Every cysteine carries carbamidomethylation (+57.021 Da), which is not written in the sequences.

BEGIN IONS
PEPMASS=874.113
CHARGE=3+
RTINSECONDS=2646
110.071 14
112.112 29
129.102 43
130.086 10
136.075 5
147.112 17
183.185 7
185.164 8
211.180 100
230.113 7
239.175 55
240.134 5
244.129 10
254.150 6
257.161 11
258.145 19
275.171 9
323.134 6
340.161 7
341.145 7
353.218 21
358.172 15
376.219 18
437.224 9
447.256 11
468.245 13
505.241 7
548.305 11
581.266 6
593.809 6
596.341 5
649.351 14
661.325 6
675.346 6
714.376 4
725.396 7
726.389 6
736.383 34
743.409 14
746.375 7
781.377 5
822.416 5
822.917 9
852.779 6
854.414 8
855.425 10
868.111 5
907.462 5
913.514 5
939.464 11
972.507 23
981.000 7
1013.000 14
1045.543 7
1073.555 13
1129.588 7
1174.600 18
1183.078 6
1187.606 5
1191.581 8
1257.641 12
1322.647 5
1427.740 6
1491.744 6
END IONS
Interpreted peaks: y1-H2O (129.102) | y1-NH3 (130.086) | y1 (147.112) | y2-H2O (257.161) | y2-NH3 (258.145) | y2 (275.171) | b6 (746.375) | precursor-CH4SO^3 (852.779) | precursor-H2O^3 (868.111) | y10 (1129.588) | b13 (1491.744)
Hits:
1. LNNAWFVFDTLGLAFFTIAGM[Oxidation]QK (about even)

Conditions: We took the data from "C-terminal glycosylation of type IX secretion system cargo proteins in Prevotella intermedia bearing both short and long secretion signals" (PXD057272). The sample material stems from Prevotella intermedia ATCC 25611 = DSM 20706. Conditions of this sample: strain: ATCC 25611; medium: brain-heart infusion and tryptic soy broth with hemin, vitamin K and cysteine; time: 24 h growth. The proteins had been digested by trypsin. Recorded on Orbitrap Fusion Lumos.